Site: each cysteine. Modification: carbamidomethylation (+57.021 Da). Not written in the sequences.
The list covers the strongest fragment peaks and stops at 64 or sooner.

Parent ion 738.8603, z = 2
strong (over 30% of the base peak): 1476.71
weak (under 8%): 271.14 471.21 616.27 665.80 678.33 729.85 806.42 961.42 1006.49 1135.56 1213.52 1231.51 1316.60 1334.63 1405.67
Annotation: 678.33: y6, 806.42: y7 +K, 1006.49: y9 +AE, 1334.63: y12 +QAE, 1405.67: y13 +A, 271.14: b3 +AAQ, 471.21: b5 +AE, 616.27: b12++, 665.80: b13++ +V, 1213.52: b12-H2O, 729.85: parent-H2O++, 1476.71: parent
Putative peptide: AAQAEAEKDTTDVK
Chance of being right: 99%
Molecular formula: C60H101N17O26
Precursor mass error: -2.9 ppm
Explained intensity: 94%
Stretches of unproven order: A4-E5, A6-E7, D9-D12

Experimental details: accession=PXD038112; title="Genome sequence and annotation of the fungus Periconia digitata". The sample material stems from Periconia digitata. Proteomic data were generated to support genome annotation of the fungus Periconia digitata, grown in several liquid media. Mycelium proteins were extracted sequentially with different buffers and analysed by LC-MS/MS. Sample details: strain: Y3 (CNCM I-4278); material: mycelium. Protease for the digest: trypsin. MS/MS acquired on timsTOF Pro.